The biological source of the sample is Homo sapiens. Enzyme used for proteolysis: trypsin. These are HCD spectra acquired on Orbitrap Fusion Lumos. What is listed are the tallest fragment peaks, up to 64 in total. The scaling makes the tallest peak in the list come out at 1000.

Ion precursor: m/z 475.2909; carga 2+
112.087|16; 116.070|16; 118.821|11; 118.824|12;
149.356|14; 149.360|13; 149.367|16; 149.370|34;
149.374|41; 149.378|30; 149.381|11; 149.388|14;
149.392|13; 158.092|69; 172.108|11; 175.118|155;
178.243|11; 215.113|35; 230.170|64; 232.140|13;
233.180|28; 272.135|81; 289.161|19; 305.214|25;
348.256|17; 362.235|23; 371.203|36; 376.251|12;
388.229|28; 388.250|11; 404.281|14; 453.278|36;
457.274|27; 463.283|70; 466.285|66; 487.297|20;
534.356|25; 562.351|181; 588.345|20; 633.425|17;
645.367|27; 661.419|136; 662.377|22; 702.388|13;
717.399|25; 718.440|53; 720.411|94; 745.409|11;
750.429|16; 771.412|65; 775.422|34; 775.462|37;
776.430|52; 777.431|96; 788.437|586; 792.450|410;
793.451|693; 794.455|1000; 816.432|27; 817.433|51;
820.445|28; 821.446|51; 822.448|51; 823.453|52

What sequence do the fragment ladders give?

The precursor ion at m/z 475.2909 carries charge 2+, so its neutral mass is 948.567 Da.

y ladder, read from the C-terminal end, beginning with water plus a proton (19.018):
y1 175.118: +156.100 = R
y2 232.140: +57.022 = G
y3 289.161: +57.021 = G
y4 388.229: +99.068 = V
y5 487.297: +99.068 = V
y6 588.345: +101.048 = T
From: last y ion; to: whole peptide (MH+); difference: 361.23 = G with the terminal +304.21

The b series goes from the N-terminus, and its starting value is a proton (1.007):
b1 362.235: +361.228 = G with the terminal +304.21
b2 463.283: +101.048 = T
b3 562.351: +99.068 = V
b4 661.419: +99.068 = V
b5 718.440: +57.021 = G
b6 775.462: +57.022 = G
Beyond the last b ion, up to the whole peptide (MH+, less water): 156.10 = R

The matching peptide is [TMTpro]-GTVVGGR; 948.568 Da is its calculated mass.

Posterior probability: 99%
Peak identities:
m/z 112.087: immonium R-NH3
m/z 158.092: y(1)-NH3
m/z 175.118: y(1)
m/z 215.113: y(2)-NH3
m/z 232.140: y(2)
m/z 272.135: y(3)-NH3
m/z 289.161: y(3)
m/z 305.214: tag ion
m/z 362.235: b(1)
m/z 371.203: y(4)-NH3
m/z 388.229: y(4)
m/z 463.283: b(2)
m/z 466.285: parent-H2O^2+
m/z 487.297: y(5)
m/z 534.356: a(3)
m/z 562.351: b(3)
m/z 588.345: y(6)
m/z 633.425: a(4)
m/z 661.419: b(4)
m/z 718.440: b(5)
m/z 775.462: b(6)